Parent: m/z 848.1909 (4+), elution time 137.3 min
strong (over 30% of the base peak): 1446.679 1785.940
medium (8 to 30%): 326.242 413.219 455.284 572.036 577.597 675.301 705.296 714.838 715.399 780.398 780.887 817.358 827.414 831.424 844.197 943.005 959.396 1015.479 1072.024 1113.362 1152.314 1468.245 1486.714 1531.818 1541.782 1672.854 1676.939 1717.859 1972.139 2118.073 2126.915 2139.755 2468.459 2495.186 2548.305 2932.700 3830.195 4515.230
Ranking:
1. VLELPYQGEELSM[Oxidation]VILLPDDIEDESTGLKK (prob. 60%)
Fragment ions: 1446.679 y13 | 1785.940 y16 | 1672.854 y15 | 943.005 y17^2 | 1717.859 b15 | 455.284 b4 | 326.242 int(VIL) | 780.398 y14^2 | 715.399 b6 | 714.838 y13-18^2

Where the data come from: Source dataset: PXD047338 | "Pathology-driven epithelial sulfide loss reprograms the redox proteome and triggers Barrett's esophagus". Source organism: Homo sapiens. Sample conditions: material: esophageal biopsy. Protease for the digest: trypsin. Instrument: timsTOF Pro 2.